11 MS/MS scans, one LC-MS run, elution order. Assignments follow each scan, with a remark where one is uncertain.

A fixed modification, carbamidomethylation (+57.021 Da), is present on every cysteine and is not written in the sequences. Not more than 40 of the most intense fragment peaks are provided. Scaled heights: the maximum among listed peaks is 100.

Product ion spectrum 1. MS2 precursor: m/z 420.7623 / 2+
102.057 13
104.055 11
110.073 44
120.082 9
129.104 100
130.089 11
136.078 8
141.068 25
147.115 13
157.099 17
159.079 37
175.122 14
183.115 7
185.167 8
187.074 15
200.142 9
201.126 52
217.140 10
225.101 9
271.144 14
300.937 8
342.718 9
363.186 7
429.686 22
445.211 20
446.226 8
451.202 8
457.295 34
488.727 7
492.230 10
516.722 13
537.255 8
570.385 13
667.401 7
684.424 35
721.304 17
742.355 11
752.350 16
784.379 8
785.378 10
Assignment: GVNIGRPK - favoured
Fragment annotation:
102.057 13 unassigned
104.055 11 unassigned
110.073 44 unassigned
120.082 9 unassigned
129.104 100 a(2)
130.089 11 y(1)-NH3
136.078 8 unassigned
141.068 25 unassigned
147.115 13 y(1)
157.099 17 b(2)
159.079 37 unassigned
175.122 14 unassigned
183.115 7 unassigned
185.167 8 unassigned
187.074 15 unassigned
200.142 9 unassigned
201.126 52 unassigned
217.140 10 unassigned
225.101 9 unassigned
271.144 14 b(3)
300.937 8 unassigned
342.718 9 y(6)(2+)
363.186 7 unassigned
429.686 22 unassigned
445.211 20 unassigned
446.226 8 unassigned
451.202 8 unassigned
457.295 34 y(4)
488.727 7 unassigned
492.230 10 unassigned
516.722 13 unassigned
537.255 8 unassigned
570.385 13 y(5)
667.401 7 y(6)-NH3
684.424 35 y(6)
721.304 17 unassigned
742.355 11 unassigned
752.350 16 unassigned
784.379 8 unassigned
785.378 10 unassigned

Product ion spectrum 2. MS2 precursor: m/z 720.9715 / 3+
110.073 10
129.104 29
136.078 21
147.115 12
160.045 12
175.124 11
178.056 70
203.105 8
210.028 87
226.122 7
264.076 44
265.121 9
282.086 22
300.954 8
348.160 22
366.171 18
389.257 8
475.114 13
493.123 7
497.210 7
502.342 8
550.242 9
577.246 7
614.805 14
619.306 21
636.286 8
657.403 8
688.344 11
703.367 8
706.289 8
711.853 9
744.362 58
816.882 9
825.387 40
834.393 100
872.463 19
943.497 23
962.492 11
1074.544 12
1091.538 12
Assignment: no reliable match

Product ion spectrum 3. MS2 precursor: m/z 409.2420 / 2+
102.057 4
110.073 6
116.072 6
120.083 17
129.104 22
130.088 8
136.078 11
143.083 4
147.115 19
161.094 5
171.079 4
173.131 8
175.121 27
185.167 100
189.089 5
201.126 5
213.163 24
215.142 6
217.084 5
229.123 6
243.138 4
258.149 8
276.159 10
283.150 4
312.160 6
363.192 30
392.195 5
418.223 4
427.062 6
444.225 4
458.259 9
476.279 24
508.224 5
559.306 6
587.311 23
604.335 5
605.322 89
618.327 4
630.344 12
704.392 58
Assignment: IVELSEK - secure
Monoisotopic mass: 816.4593 Da
Mass error: +12.4 ppm
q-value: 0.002
Protein: DNA mismatch repair protein MutL (mutL, A0AAW9K099)
Fragment annotation:
102.057 4 imm(E)
110.073 6 unassigned
116.072 6 unassigned
120.083 17 unassigned
129.104 22 y(1)-H2O
130.088 8 y(1)-NH3
136.078 11 unassigned
143.083 4 unassigned
147.115 19 y(1)
161.094 5 unassigned
171.079 4 unassigned
173.131 8 internal LS-CO
175.121 27 unassigned
185.167 100 a(2)
189.089 5 internal SE-CO
201.126 5 internal LS
213.163 24 b(2)
215.142 6 internal EL-CO
217.084 5 internal SE
229.123 6 internal VE
243.138 4 internal EL
258.149 8 y(2)-H2O
276.159 10 y(2)
283.150 4 unassigned
312.160 6 unassigned
363.192 30 y(3)
392.195 5 unassigned
418.223 4 unassigned
427.062 6 unassigned
444.225 4 unassigned
458.259 9 unassigned
476.279 24 y(4)
508.224 5 unassigned
559.306 6 unassigned
587.311 23 y(5)-H2O
604.335 5 unassigned
605.322 89 y(5)
618.327 4 unassigned
630.344 12 unassigned
704.392 58 y(6)

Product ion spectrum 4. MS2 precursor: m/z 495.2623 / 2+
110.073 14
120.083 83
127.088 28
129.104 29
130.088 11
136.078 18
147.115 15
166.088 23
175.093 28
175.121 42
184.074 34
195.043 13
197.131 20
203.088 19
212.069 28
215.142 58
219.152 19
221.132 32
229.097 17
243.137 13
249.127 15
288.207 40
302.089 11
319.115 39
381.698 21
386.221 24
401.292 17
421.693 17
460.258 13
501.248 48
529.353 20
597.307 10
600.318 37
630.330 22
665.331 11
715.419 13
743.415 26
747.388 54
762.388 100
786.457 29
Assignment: EIFVDNPR - probable
Monoisotopic mass: 988.4978 Da
Mass error: +12.4 ppm
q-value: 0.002
Protein: Nitroreductase family protein (RAK27_12900, A0AAW9K105)
Fragment annotation:
110.073 14 unassigned
120.083 83 imm(F)
127.088 28 unassigned
129.104 29 unassigned
130.088 11 unassigned
136.078 18 unassigned
147.115 15 unassigned
166.088 23 unassigned
175.093 28 unassigned
175.121 42 y(1)
184.074 34 unassigned
195.043 13 unassigned
197.131 20 unassigned
203.088 19 unassigned
212.069 28 unassigned
215.142 58 a(2)
219.152 19 unassigned
221.132 32 unassigned
229.097 17 unassigned
243.137 13 b(2)
249.127 15 unassigned
288.207 40 unassigned
302.089 11 unassigned
319.115 39 unassigned
381.698 21 unassigned
386.221 24 y(3)
401.292 17 unassigned
421.693 17 unassigned
460.258 13 unassigned
501.248 48 y(4)
529.353 20 unassigned
597.307 10 unassigned
600.318 37 y(5)
630.330 22 unassigned
665.331 11 unassigned
715.419 13 unassigned
743.415 26 unassigned
747.388 54 y(6)
762.388 100 unassigned
786.457 29 unassigned

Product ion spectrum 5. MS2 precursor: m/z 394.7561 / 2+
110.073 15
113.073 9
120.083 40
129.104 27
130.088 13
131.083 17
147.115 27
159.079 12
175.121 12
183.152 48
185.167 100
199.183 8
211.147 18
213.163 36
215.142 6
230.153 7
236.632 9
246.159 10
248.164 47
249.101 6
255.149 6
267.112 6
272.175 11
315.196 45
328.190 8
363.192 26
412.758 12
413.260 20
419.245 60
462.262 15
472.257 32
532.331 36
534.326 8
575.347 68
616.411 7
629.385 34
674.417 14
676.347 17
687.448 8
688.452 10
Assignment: no confident match

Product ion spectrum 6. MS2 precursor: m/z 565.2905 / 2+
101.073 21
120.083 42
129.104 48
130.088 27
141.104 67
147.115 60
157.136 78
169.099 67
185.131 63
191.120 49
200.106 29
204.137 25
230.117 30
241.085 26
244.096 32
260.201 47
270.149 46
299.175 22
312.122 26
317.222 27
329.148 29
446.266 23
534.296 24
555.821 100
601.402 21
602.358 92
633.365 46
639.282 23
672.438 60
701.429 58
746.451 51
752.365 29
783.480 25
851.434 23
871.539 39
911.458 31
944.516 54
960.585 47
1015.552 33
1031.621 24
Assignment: AFSTYLGQDK - uncertain
Fragment annotation:
101.073 21 unassigned
120.083 42 imm(F)
129.104 48 unassigned
130.088 27 y(1)-NH3
141.104 67 unassigned
147.115 60 y(1)
157.136 78 unassigned
169.099 67 unassigned
185.131 63 unassigned
191.120 49 a(2)
200.106 29 unassigned
204.137 25 unassigned
230.117 30 unassigned
241.085 26 unassigned
244.096 32 unassigned
260.201 47 unassigned
270.149 46 unassigned
299.175 22 unassigned
312.122 26 unassigned
317.222 27 unassigned
329.148 29 unassigned
446.266 23 unassigned
534.296 24 unassigned
555.821 100 unassigned
601.402 21 unassigned
602.358 92 unassigned
633.365 46 unassigned
639.282 23 unassigned
672.438 60 unassigned
701.429 58 unassigned
746.451 51 unassigned
752.365 29 unassigned
783.480 25 unassigned
851.434 23 unassigned
871.539 39 unassigned
911.458 31 y(8)
944.516 54 unassigned
960.585 47 unassigned
1015.552 33 unassigned
1031.621 24 unassigned

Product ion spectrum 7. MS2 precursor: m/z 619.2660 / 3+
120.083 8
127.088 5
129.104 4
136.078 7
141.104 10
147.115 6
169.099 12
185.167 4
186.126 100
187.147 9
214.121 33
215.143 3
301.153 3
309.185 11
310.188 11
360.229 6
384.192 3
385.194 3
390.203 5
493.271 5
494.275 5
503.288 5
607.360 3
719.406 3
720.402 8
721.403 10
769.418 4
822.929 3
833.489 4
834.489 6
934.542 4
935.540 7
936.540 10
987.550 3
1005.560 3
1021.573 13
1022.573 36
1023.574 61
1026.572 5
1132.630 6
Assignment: no peptide assigned

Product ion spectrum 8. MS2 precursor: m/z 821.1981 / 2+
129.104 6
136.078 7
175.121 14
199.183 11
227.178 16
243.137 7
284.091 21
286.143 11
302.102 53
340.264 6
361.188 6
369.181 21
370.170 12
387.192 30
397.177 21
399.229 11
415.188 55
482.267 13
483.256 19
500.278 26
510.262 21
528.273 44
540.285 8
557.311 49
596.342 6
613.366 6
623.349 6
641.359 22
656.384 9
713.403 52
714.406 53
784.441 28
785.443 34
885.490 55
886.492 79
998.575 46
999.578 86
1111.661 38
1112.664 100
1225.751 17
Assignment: not identified

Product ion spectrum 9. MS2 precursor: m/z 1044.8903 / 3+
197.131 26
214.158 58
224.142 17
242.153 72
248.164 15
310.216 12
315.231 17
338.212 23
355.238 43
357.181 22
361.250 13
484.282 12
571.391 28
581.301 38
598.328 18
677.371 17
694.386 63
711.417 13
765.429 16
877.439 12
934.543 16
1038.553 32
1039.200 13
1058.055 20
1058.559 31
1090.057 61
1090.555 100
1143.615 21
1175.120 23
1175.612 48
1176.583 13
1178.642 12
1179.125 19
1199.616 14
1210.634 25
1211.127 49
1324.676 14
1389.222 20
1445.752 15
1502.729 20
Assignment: unidentified

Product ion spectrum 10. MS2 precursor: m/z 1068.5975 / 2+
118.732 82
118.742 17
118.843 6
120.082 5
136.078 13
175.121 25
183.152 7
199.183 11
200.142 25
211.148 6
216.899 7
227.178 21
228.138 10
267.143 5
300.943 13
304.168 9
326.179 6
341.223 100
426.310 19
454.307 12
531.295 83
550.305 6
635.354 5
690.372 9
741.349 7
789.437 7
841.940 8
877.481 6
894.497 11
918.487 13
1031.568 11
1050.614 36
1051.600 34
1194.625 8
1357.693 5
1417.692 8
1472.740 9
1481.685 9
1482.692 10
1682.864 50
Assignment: LLNIPIDYYIEVNMQGIK - probable
Monoisotopic mass: 2135.1337 Da
Mass error: +21.9 ppm
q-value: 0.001
Protein: LCP family protein (RAK27_08150, A0AAW9K4K3)
Fragment annotation:
118.732 82 unassigned
118.742 17 unassigned
118.843 6 unassigned
120.082 5 unassigned
136.078 13 imm(Y)
175.121 25 unassigned
183.152 7 unassigned
199.183 11 a(2)
200.142 25 unassigned
211.148 6 unassigned
216.899 7 unassigned
227.178 21 b(2)
228.138 10 unassigned
267.143 5 unassigned
300.943 13 unassigned
304.168 9 unassigned
326.179 6 unassigned
341.223 100 b(3)
426.310 19 a(4)
454.307 12 b(4)
531.295 83 unassigned
550.305 6 unassigned
635.354 5 unassigned
690.372 9 y(6)
741.349 7 unassigned
789.437 7 y(7)
841.940 8 y(14)(2+)
877.481 6 unassigned
894.497 11 unassigned
918.487 13 y(8)
1031.568 11 y(9)
1050.614 36 unassigned
1051.600 34 unassigned
1194.625 8 y(10)
1357.693 5 y(11)
1417.692 8 unassigned
1472.740 9 y(12)
1481.685 9 unassigned
1482.692 10 unassigned
1682.864 50 y(14)

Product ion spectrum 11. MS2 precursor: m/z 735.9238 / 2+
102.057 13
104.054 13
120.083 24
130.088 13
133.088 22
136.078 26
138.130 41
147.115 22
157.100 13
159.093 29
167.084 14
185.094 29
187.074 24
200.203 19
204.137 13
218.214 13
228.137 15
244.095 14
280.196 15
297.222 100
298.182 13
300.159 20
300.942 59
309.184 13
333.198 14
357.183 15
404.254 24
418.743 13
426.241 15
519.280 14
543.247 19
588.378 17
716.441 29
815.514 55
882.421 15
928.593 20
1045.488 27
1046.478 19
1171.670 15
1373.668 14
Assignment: unidentified

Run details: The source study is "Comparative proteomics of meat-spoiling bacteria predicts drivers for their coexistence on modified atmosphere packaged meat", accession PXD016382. Conditions of this sample: material: bacterial cells; medium: meat simulation medium; time: exponential growth phase. The peptides result from digestion with trypsin. These are HCD spectra acquired on Q Exactive HF-X.